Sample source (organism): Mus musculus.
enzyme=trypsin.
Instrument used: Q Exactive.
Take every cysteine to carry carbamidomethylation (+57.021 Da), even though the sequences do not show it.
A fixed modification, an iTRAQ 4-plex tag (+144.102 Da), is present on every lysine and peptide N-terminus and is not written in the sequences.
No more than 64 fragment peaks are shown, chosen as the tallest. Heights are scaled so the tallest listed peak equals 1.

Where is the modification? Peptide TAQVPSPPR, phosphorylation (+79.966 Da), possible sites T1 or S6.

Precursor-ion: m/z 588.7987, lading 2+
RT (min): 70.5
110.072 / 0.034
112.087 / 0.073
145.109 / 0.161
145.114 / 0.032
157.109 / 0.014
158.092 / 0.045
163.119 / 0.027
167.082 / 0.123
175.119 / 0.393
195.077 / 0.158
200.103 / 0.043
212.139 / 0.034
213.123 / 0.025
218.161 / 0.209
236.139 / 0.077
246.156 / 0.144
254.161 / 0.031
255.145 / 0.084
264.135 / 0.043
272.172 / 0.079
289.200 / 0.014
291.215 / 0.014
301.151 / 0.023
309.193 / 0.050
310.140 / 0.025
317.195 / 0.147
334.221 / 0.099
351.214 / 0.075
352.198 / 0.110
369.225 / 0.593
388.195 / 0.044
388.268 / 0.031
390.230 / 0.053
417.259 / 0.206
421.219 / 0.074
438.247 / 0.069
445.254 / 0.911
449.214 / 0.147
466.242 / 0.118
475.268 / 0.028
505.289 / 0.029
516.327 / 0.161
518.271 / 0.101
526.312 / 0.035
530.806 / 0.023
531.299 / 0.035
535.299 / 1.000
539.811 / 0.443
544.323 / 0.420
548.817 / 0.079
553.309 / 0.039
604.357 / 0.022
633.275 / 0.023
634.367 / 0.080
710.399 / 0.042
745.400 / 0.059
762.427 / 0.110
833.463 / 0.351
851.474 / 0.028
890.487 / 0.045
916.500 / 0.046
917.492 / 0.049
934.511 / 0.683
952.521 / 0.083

b2 at 317.195, b3 at 445.254 and b4 at 544.323 will fit S6 but will not fit T1. Modified at S6: TAQVPS[Phospho]PPR.

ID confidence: 0.99
Annotated peaks:
175.119	y1
272.172	y2
369.225	y3
633.275	y5
246.156	b1
317.195	b2
445.254	b3
544.323	b4
157.109	y1-H2O
158.092	y1-NH3
254.161	y2-H2O
255.145	y2-NH3
351.214	y3-H2O
352.198	y3-NH3
438.247	y4-H3PO4
535.299	y5-H3PO4
634.367	y6-H3PO4
762.427	y7-H3PO4
833.463	y8-H3PO4
526.312	b4-H2O
710.399	b6-H3PO4
218.161	a1
289.200	a2
417.259	a3
516.327	a4
539.811	precursor-H3PO4^2
200.103	internal AQ
112.087	immonium R-NH3
145.109	tag ion